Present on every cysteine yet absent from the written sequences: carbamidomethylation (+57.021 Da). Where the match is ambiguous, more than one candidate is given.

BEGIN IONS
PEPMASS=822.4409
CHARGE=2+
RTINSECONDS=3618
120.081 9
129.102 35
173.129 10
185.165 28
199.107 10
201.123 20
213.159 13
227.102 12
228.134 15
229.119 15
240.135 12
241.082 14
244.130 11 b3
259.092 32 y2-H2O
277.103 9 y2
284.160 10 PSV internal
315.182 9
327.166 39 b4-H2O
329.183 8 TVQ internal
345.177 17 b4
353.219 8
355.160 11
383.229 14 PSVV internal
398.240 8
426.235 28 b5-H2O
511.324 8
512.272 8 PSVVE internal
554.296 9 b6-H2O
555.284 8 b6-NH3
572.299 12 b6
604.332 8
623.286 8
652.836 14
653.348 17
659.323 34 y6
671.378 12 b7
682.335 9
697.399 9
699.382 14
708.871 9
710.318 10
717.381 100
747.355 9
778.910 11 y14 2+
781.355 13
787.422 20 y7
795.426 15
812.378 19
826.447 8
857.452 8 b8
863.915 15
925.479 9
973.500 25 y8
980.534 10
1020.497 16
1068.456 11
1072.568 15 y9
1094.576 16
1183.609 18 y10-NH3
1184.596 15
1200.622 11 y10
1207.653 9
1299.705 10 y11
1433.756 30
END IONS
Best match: SGVTVQVWKPSVVEE (prob. 0.90)
Calculated mass: 1642.8566 Da
Mass error: +6.5 ppm
Cleavages seen: 9 of 14
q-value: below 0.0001
Protein: Synaptopodin-2 (Synpo2, Q91YE8)
Location: 1073-1087
Taxon: Mus musculus
Stretches of unproven order: G2-V3, P10-V13

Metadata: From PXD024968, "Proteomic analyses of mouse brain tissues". Sample species: Mus musculus. Digestion: trypsin. Setup: Q Exactive HF, HCD.